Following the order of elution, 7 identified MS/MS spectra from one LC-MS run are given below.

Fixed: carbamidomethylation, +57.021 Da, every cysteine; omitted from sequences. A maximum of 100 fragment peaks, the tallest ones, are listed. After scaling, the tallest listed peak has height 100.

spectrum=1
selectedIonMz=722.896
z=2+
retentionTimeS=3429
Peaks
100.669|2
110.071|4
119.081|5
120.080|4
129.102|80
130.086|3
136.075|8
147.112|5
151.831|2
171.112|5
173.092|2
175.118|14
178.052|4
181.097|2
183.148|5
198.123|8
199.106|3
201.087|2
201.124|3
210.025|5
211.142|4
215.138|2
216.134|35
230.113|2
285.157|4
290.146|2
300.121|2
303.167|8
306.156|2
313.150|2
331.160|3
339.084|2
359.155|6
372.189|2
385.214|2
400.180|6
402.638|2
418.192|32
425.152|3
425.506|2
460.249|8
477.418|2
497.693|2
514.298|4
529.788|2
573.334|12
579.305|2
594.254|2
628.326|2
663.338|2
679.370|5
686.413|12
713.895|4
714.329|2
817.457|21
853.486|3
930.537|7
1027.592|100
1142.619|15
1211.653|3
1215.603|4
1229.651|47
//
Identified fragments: y1+ +R = 175.118, y3+ +RE = 460.249, y4+ +L = 573.334, y5+ +L = 686.413, y6+ +M = 817.457, y7+ +I = 930.537, y8+ +P = 1027.592, y8++ = 514.298, y9+ +D = 1142.619, y10+ +S = 1229.651, y11++ +K = 679.370, b2+ +SK = 216.134, b3+ +S = 303.167, b4+ +D = 418.192, b6+ +PI = 628.326, y10-H2O+ = 1211.653, b2-H2O+ = 198.123, b2-NH3+ = 199.106, b3-H2O+ = 285.157, b4-H2O+ = 400.180, b6-NH3++ = 306.156, parent-H2O++ = 713.895, internal PI-CO = 183.148, internal PI = 211.142, internal KSD-H2O = 313.150, internal KSD = 331.160
Proposed peptide: SKSDPIMLLRER - 0.90
Molecular formula: C61H109N19O19S
Cleavages seen: 10 of 11
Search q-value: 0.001
Neutral mass: 1443.777 Da

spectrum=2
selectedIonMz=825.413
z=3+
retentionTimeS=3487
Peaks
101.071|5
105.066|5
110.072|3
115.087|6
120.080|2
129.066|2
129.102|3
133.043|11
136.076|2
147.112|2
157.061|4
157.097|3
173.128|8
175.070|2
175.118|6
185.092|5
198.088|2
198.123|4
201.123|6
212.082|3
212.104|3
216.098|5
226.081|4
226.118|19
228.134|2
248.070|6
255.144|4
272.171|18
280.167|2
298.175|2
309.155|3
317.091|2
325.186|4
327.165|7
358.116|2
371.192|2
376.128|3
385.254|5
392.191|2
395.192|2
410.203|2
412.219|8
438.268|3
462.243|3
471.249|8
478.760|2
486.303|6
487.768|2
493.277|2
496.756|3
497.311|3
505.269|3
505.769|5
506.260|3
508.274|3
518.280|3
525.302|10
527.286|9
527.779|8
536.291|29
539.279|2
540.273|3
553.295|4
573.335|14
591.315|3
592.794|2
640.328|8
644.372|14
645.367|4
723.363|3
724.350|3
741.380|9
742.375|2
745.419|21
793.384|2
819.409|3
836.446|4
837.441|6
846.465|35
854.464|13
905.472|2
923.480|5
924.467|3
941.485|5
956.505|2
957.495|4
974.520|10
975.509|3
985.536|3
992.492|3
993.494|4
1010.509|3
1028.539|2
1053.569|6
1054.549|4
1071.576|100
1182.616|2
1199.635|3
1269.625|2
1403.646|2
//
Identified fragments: y1+ +R = 175.118, y2+ +P = 272.171, y3+ +L = 385.254, y4+ +T = 486.303, y5+ +S = 573.335, y6+ +A = 644.372, y7+ +T = 745.419, y8+ +T = 846.465, y9+ +Q = 974.520, y9++ = 487.768, y10+ +P = 1071.576, y10++ = 536.291, y11+ +Q = 1199.635, b2+ +SP = 185.092, b3+ +L = 298.175, b4+ +N = 412.219, b5+ +I = 525.302, b6+ +D = 640.328, b7+ +T = 741.380, b8+ +L = 854.464, b9+ +S = 941.485, b13+ = 1403.646, y2-NH3+ = 255.144, y9-H2O+ = 956.505, y9-NH3+ = 957.495, y9-H2O++ = 478.760, y10-H2O+ = 1053.569, y10-NH3+ = 1054.549, y10-H2O++ = 527.286, y10-NH3++ = 527.779, y11-NH3+ = 1182.616, y11-H2O++ = 591.315, b3-H2O+ = 280.167, b4-NH3+ = 395.192, b5-NH3+ = 508.274, b7-H2O+ = 723.363, b7-NH3+ = 724.350, b8-H2O+ = 836.446, b8-NH3+ = 837.441, b9-H2O+ = 923.480, b9-NH3+ = 924.467, b10-H2O+ = 1010.509, a2+ = 157.097, a5+ = 497.311, parent-H2O+++ = 819.409, internal SS-H2O = 157.061, internal LS-CO = 173.128, internal SS = 175.070, internal SQ-H2O = 198.088, internal QP-CO = 198.123, internal LS = 201.123, internal SQ = 216.098, internal QP = 226.118, internal LN = 228.134, internal SC = 248.070, internal PQT-H2O = 309.155, internal PLN = 325.186, internal PQT = 327.165, internal CSQ-H2O = 358.116, internal CSQ = 376.128, internal PLNI = 438.268, internal PLNID = 553.295, immonium Q = 101.071, immonium C(cam) = 133.043, y6+ isotope = 645.367, b7+ isotope = 742.375, y9+ isotope = 975.509
Proposed peptide: SPLNIDTLSSCSQPQTTASTLPR - 0.99
Molecular formula: C102H172N30O39S
Cleavages seen: 19 of 22
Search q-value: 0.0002
Neutral mass: 2473.217 Da

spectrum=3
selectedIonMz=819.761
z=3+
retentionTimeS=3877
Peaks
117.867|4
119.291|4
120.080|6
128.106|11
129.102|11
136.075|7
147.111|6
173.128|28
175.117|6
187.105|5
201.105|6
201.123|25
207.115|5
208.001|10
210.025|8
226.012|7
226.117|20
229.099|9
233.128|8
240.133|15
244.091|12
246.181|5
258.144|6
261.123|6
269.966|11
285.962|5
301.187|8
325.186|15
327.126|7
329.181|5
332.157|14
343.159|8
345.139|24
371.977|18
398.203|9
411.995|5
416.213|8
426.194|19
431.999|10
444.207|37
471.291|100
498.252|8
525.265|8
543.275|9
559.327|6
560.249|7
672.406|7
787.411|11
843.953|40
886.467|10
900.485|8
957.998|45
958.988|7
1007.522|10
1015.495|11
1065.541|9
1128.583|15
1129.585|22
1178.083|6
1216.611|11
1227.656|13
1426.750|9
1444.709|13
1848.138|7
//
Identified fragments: y1+ +K = 147.111, y2+ +V = 246.181, y4+ +PQ = 471.291, y8+ = 886.467, y9+ +E = 1015.495, y10+ +L = 1128.583, y11+ +V = 1227.656, y17++ = 957.998, y18++ +V = 1007.522, b2+ +VT = 201.123, b3+ +G = 258.144, b4+ +A = 329.181, b5+ +D = 444.207, b6+ +V = 543.275, y1-H2O+ = 129.102, b3-H2O+ = 240.133, b5-H2O+ = 426.194, b6-H2O+ = 525.265, a2+ = 173.128, a4+ = 301.187, a5+ = 416.213, internal SV = 187.105, internal PM-CO = 201.105, internal PQ = 226.117, internal PM = 229.099, internal PY-CO = 233.128, internal GAD = 244.091, internal PY = 261.123, internal VPQ = 325.186, internal PYA = 332.157, internal GADV = 343.159, internal TGAD = 345.139, internal NSVP = 398.203, internal PYAKV = 559.327, internal PMPYA = 560.249, internal PYAKVL = 672.406, immonium Y = 136.075
Proposed peptide: VTGADVPMPYAKVLEDNSVPQVK - 0.99
Molecular formula: C109H177N27O35S
Cleavages seen: 12 of 22
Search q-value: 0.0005
Neutral mass: 2456.261 Da

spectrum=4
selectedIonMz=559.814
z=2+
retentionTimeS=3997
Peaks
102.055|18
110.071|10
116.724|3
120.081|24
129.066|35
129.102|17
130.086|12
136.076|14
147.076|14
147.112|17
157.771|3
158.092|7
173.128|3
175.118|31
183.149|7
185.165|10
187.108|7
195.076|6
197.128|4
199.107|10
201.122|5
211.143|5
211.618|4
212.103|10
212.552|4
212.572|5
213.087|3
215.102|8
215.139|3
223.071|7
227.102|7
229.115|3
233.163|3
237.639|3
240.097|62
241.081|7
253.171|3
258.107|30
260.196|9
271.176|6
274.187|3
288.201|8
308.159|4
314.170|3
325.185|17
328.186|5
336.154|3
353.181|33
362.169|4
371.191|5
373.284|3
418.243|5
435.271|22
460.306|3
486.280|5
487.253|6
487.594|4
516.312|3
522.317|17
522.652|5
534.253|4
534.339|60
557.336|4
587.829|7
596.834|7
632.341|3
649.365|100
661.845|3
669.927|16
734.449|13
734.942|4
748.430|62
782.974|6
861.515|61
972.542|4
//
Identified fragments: y1+ +R = 175.118, y2+ +I = 288.201, y3+ +F = 435.271, y4+ +V = 534.339, y5+ +D = 649.365, y5++ = 325.185, y6+ +V = 748.430, y7+ +L = 861.515, b2+ +EQ = 258.107, b3+ +L = 371.191, y1-NH3+ = 158.092, y2-NH3+ = 271.176, y3-NH3+ = 418.243, y5-NH3+ = 632.341, y8-NH3+ = 972.542, y8-H2O++ = 486.280, b2-H2O+ = 240.097, b2-NH3+ = 241.081, b3-H2O+ = 353.181, a1+ = 102.055, internal VD-CO = 187.108, internal VD = 215.102, internal VDV = 314.170, internal LVD = 328.186, internal DVF = 362.169, immonium F = 120.081
Proposed peptide: EQLVDVFIR - 0.99
Molecular formula: C51H83N13O15
Cleavages seen: 7 of 8
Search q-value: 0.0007
Neutral mass: 1117.613 Da

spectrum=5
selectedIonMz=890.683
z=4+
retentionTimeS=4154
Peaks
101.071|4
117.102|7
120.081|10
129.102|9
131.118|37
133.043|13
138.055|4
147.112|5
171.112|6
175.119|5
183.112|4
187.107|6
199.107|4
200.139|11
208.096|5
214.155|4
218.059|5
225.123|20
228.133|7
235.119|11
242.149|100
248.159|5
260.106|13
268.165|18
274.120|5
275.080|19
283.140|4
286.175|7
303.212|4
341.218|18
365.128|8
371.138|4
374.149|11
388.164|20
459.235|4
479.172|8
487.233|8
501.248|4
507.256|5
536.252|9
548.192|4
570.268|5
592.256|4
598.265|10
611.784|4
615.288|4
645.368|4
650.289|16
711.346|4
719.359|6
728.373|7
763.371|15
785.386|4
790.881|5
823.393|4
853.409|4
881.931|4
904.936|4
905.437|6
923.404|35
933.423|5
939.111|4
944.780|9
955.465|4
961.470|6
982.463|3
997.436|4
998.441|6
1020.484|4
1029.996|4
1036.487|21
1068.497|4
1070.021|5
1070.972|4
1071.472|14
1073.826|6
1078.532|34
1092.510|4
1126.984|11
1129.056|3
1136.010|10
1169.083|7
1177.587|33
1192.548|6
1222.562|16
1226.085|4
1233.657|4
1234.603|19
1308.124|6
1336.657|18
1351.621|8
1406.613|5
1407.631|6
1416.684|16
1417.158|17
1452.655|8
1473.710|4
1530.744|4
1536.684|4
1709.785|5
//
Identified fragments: y1+ +K = 147.112, y2+ +T = 248.159, y4+ +CQ = 536.252, y5+ +N = 650.289, y6+ +L = 763.371, y7+ +C = 923.404, y8+ +L = 1036.487, y9+ +W = 1222.562, y9++ = 611.784, y10+ +E = 1351.621, y11+ +T = 1452.655, y12++ +K = 790.881, y13+ +E = 1709.785, y14++ +V = 904.936, y15++ +L = 961.470, y16++ +H = 1029.996, y17++ +P = 1078.532, y17+++ = 719.359, y18++ +T = 1129.056, y19++ +P = 1177.587, y19+++ = 785.386, y20++ +N = 1234.603, y20+++ = 823.393, y21++ +F = 1308.124, y22++ +G = 1336.657, y23++ +C = 1416.684, y23+++ = 944.780, y24+++ +L = 982.463, y25+++ +N = 1020.484, y26+++ +C = 1073.826, b2+ +LQ = 242.149, b3+ +V = 341.218, b4+ +C = 501.248, b5+ +N = 615.288, b6+ +L = 728.373, b9+ +CGF = 1092.510, y1-H2O+ = 129.102, y17-NH3++ = 1070.021, y19-NH3++ = 1169.083, y20-NH3++ = 1226.085, y23-H2O++ = 1407.631, b2-NH3+ = 225.123, b5-NH3+ = 598.265, b6-NH3+ = 711.346, a2+ = 214.155, internal PT-CO = 171.112, internal PT = 199.107, internal QV-CO = 200.139, internal CG = 218.059, internal QV = 228.133, internal PH = 235.119, internal VC = 260.106, internal LC = 274.120, internal CN = 275.080, internal CGF = 365.128, internal VCN = 374.149, internal QVC = 388.164, internal CGFN = 479.172, internal VCNL = 487.233, internal CNLC = 548.192, internal PTPHLV = 645.368, immonium Q = 101.071, immonium F = 120.081, immonium C(cam) = 133.043, y14++ isotope = 905.437
Proposed peptide: LQVCNLCGFNPTPHLVEKTEWLCLNCQTK - 0.99
Molecular formula: C154H243N43O46S4
Cleavages seen: 26 of 28
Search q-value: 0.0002
Neutral mass: 3558.703 Da

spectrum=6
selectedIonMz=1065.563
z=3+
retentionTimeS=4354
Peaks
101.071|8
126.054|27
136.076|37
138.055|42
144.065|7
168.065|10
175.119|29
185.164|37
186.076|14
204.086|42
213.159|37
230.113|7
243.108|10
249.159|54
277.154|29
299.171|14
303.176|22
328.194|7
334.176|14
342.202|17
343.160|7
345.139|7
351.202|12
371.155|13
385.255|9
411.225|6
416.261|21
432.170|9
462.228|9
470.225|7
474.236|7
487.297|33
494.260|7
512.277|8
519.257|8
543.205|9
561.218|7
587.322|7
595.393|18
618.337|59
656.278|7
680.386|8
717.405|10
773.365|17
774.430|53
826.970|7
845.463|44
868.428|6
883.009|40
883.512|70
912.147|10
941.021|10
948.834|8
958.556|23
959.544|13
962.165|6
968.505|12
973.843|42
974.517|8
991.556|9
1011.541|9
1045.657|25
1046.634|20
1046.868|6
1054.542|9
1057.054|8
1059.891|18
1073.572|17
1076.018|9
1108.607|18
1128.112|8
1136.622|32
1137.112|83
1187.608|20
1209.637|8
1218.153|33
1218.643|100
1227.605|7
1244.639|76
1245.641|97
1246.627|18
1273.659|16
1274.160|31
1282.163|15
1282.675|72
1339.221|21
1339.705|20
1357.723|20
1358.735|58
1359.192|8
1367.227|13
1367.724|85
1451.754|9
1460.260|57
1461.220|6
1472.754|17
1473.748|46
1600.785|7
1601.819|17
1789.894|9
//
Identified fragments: y1+ +R = 175.119, y3+ +PL = 385.255, y5+ +PL = 595.393, y9+ = 1045.657, y15++ = 883.009, y20++ = 1136.622, y21++ +Y = 1218.153, y22++ +Q = 1282.163, y24++ +GL = 1367.227, b2+ +YL = 277.154, b3+ +G = 334.176, b4+ +Q = 462.228, b5+ +G = 519.257, y20-NH3++ = 1128.112, y21-NH3++ = 1209.637, y22-NH3++ = 1273.659, a2+ = 249.159, parent-NH3+++ = 1059.891, internal GQG = 243.108, internal LGQ = 299.171, immonium Q = 101.071, immonium Y = 136.076, y15++ isotope = 883.512, y20++ isotope = 1137.112, y22-NH3++ isotope = 1274.160
Proposed peptide: YLGQGLQYGSFTDLRHPTDLLSHPLPLR - 0.90
Molecular formula: C146H224N40O41
Cleavages seen: 12 of 27
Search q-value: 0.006
Neutral mass: 3193.667 Da
Further peaks fit a co-eluting peptide: VIESTQDLGNDLAGVMALQR (2+), giving b2+ = 213.159, y2+ = 303.176, b3+ = 342.202, y3+ = 416.261, y4+ = 487.297, y5+ = 618.337, y6+ = 717.405, b7+ = 773.365, y7+ = 774.430, y8+ = 845.463, y9+ = 958.556, y10+ = 1073.572, y11+ = 1187.608, y12+ = 1244.639, y13+ = 1357.723, y14+ = 1472.754

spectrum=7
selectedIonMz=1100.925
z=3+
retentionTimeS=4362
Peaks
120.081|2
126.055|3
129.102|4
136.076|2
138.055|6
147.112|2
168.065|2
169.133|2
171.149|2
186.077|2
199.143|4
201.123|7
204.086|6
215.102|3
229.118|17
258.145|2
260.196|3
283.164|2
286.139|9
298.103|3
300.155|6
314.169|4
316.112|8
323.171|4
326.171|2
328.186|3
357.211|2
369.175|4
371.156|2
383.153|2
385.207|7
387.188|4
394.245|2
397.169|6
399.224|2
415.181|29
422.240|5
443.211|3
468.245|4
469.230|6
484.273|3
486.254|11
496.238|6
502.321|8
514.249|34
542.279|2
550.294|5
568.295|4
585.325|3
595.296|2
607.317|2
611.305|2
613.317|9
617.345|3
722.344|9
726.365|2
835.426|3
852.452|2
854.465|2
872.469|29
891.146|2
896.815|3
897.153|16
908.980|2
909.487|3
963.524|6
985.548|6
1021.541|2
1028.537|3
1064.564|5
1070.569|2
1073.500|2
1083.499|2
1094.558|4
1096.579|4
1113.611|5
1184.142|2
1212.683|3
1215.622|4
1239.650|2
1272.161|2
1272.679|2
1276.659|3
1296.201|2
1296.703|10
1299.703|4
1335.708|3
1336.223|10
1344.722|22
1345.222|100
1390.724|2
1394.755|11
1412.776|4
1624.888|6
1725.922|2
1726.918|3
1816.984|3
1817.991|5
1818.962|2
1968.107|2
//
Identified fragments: y1+ +K = 147.112, y2+ +L = 260.196, y4+ +LE = 502.321, y5+ +D = 617.345, y8+ +PSA = 872.469, y9+ +L = 985.548, y10+ +Q = 1113.611, y11+ +V = 1212.683, y12+ +S = 1299.703, y16+ = 1725.922, y24++ = 1296.201, y25++ +P = 1344.722, b2+ +VE = 229.118, b3+ +A = 300.155, b4+ +D = 415.181, b5+ +V = 514.249, b6+ +V = 613.317, y1-H2O+ = 129.102, y8-H2O+ = 854.465, y9-H2O++ = 484.273, y10-NH3+ = 1096.579, y25-H2O++ = 1335.708, b4-H2O+ = 397.169, b5-H2O+ = 496.238, a2+ = 201.123, a4+ = 387.188, a5+ = 486.254, a6+ = 585.325, internal VV-CO = 171.149, internal VV = 199.143, internal DV = 215.102, internal ADV = 286.139, internal EAD-H2O = 298.103, internal DVV = 314.169, internal EAD = 316.112, internal PPQ = 323.171, internal PDL = 326.171, internal DLK = 357.211, internal PSAD = 371.156, internal ADVV = 385.207, internal VPPQ = 422.240, internal PPQVQ = 550.294, internal PPQVQG = 607.317, y16+ isotope = 1726.918
Proposed peptide: VEADVVPPQVQGDLKTPDLSVQLPSADLELK - 0.99
Molecular formula: C146H242N36O50
Cleavages seen: 16 of 30
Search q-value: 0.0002
Neutral mass: 3299.753 Da

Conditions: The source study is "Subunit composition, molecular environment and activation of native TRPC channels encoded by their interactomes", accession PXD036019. Species listed for the study: Mus musculus and Rattus norvegicus. Experimental condition: material: brain plasma membrane-enriched fraction; genotype: TRPC1 knockout; treatment: affinity purification with anti-TRPC1 antibodies (1A+1B); extract: solubilised in ComplexioLyte CL-91. Protease for the digest: trypsin.